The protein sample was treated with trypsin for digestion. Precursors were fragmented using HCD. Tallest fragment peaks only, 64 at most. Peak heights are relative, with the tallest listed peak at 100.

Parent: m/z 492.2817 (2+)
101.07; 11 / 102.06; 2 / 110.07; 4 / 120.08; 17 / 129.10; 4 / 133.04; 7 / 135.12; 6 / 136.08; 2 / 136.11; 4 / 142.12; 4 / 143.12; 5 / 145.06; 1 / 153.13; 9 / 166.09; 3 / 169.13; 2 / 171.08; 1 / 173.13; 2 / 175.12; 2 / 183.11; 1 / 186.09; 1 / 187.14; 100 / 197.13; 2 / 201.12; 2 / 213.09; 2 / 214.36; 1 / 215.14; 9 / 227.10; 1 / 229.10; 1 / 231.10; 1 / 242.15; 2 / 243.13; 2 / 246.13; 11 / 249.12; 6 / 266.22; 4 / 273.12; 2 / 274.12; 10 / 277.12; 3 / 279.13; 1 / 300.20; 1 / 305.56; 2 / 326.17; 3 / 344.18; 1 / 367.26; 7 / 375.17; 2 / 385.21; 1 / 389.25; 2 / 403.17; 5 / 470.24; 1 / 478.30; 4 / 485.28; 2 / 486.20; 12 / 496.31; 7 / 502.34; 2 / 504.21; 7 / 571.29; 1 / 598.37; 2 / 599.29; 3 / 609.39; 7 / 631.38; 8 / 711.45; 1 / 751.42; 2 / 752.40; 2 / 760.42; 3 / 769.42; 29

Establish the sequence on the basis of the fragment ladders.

The precursor, m/z 492.2817 with charge state 2+, has neutral mass 982.549 Da.

y ladder from the C-terminus, baseline water + proton = 19.018:
y1 153.13: +134.11 = K(+6.02)
y2 266.22: +113.09 = L/I
y3 367.26: +101.04 = T
y4 496.31: +129.05 = E
y5 609.39: +113.08 = L/I
y6 769.42: +160.03 = C(+57.02)
Gap between the last y ion and the whole peptide (MH+): 214.14 = maybe L/I + T; order not shown

Start at 1.007 (a proton) and follow the b series from the N-terminus:
b2 215.14: +214.13 = maybe L/I + T; order not shown
b3 375.17: +160.03 = C(+57.02)

Sequence with mass gaps: <214.13>C(+57.02)LETLK(+6.02). I and L are not distinguished.

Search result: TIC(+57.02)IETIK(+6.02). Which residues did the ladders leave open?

214.13 = TI (calculated 214.132)
The peptide's calculated mass is 982.546 Da.

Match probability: 99%
Fragment annotation:
  153.13 y1
  266.22 y2
  367.26 y3
  496.31 y4
  609.39 y5
  769.42 y6
  385.21 y6 2+
  215.14 b2
  375.17 b3
  135.12 y1-H2O
  136.11 y1-NH3
  478.30 y4-H2O
  751.42 y6-H2O
  752.40 y6-NH3
  197.13 b2-H2O
  470.24 b4-H2O
  599.29 b5-H2O
  187.14 a2
  213.09 internal-ET-H2O
  231.10 internal-ET
  243.13 internal-IE
  246.13 internal-IC(+57.02)-CO
  274.12 internal-IC(+57.02)
  326.17 internal-IET-H2O
  344.18 internal-IET
  403.17 internal-C(+57.02)IE
  504.21 internal-C(+57.02)IET
  102.06 E immonium
  133.04 C(cam) immonium